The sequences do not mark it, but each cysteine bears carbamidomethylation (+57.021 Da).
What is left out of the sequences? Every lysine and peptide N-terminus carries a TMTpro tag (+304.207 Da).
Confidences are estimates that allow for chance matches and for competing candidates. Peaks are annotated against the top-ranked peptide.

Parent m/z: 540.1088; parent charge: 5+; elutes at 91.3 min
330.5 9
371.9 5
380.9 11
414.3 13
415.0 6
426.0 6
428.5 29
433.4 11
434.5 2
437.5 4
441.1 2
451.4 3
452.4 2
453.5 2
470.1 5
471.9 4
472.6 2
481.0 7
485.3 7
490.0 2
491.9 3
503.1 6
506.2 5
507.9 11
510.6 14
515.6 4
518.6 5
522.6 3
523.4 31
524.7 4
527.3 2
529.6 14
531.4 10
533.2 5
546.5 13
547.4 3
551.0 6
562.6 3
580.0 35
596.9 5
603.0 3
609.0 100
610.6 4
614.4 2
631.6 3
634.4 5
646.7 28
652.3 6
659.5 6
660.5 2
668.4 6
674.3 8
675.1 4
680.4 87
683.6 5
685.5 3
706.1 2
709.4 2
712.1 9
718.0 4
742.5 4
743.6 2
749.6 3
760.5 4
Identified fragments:
b3^2	330.5
b4^2	380.9
b1	433.4
b1 13C	434.5
y10^3	507.9
b2	546.5
b2 13C	547.4
y12^3	580.0
y13^3	609.0
a3	631.6
y14^3	646.7
b3	659.5
b3 13C	660.5
y15^3 or b10-H2O^2	680.4
b4	760.5
Sequence: QLLTLSSELSQARDENKR, 99%
Mods: only the fixed ones
Molecular formula: C102[13C]14H200N30[15N]4O38
Theoretical neutral mass: 2695.5114 Da
Precursor error: -1.4 ppm
Matched intensity: 53%

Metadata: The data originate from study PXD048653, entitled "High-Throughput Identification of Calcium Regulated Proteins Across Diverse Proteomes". Taxonomy: Homo sapiens. The sample: strain: HEK293T; material: cell lysate, soluble fraction after heating; treatment: thermal gradient 42-62 °C (PISA); fraction: 2. Proteins were cut into peptides with trypsin. The peptide ions were fragmented by CID; the mass spectrometer was Orbitrap Eclipse. Low-resolution MS/MS; allow 0.5 m/z on fragment masses.